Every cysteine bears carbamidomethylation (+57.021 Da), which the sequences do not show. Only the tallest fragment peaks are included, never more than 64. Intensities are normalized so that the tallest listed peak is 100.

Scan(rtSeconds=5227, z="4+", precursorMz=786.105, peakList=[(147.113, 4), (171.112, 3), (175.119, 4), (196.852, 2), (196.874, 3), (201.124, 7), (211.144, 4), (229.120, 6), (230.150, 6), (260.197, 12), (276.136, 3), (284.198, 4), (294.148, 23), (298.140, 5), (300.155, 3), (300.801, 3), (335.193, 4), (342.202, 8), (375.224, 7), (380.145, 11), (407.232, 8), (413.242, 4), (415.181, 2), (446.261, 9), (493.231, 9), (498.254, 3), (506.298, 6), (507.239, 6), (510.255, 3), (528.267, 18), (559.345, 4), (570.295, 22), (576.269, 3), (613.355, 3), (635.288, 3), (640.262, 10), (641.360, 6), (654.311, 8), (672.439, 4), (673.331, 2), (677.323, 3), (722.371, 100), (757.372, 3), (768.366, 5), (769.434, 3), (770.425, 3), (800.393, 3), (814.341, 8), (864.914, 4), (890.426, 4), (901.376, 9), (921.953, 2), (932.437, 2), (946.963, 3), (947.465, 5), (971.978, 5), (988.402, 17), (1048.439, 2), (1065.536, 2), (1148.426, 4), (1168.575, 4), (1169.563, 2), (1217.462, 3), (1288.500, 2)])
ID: LPMPHLKDELHHSGWNTCSSCFGDSTK
Match probability: 90%
Modifications: only the fixed ones
Elemental formula: C134H201N39O43S3
Backbone bonds with an ion: 10 of 26
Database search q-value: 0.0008
Protein match: Methanethiol oxidase (Selenbp1, Q8VIF7)
Organism: Rattus norvegicus
Measured neutral mass: 3140.391 Da
Residues the ladder does not order: L1-P2, M3-N16, G23-D24, S25-T26
Ion assignments: y_1 147.113; b_2 211.144; y_2-H2O 230.150; y_3 335.193; y_5 507.239; y_6 654.311; y_7 814.341; y_8 901.376; b_16(2+) 946.963; b_16(2+)+i 947.465; y_9 988.402; y_10 1148.426

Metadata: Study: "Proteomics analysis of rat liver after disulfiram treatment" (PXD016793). Sample organism: Rattus norvegicus. Liver homogenized in sodium deoxycholate buffer, reduced/alkylated (TCEP, chloroacetamide), trypsin digested, SDB-RPS StageTip cleanup; nanoLC C18 120 min gradient, Q Exactive HF-X DDA top20 HCD positive mode; MaxQuant LFQ. Recorded for this sample: strain: Sprague-Dawley; material: liver; treatment: disulfiram; dose: 100 mg/kg body weight; medium: standard diet; time: 12 weeks. Digestion was done with trypsin. Fragmentation technique: HCD.